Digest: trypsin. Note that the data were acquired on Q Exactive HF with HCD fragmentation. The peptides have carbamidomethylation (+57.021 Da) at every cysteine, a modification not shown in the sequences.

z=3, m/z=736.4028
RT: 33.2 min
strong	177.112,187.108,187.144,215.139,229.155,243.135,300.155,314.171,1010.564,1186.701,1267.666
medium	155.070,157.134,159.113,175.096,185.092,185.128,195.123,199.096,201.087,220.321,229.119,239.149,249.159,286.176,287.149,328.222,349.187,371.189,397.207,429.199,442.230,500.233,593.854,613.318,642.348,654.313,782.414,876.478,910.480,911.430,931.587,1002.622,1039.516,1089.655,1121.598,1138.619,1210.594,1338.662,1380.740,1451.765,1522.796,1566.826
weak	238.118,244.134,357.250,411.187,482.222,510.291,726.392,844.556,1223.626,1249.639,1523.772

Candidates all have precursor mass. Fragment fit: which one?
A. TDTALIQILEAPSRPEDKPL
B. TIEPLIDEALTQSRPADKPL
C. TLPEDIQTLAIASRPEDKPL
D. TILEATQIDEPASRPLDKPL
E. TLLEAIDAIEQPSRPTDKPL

E, sequence TLLEAIDAIEQPSRPTDKPL. Matched b and y ions by option: 2 for A, 4 for B, 3 for C, 4 for D and 11 for E.

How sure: 0.99
Marked peaks: 157.134 (AI-CO internal) | 185.092 (PS internal) | 185.128 (AI internal) | 187.144 (a(2)) | 201.087 (EA internal) | 215.139 (b(2)) | 229.119 (ID internal) | 229.155 (y(2)) | 243.135 (LE internal) | 300.155 (AID internal) | 314.171 (LEA internal) | 328.222 (b(3)) | 357.250 (y(3)) | 429.199 (EAID internal) | 442.230 (AIEQ internal) | 510.291 (b(5)-H2O) | 726.392 (y(13)²⁺) | 1010.564 (y(9)) | 1121.598 (y(10)-NH3) | 1138.619 (y(10)) | 1249.639 (y(11)-H2O) | 1267.666 (y(11)) | 1380.740 (y(12)) | 1451.765 (y(13)) | 1566.826 (y(14))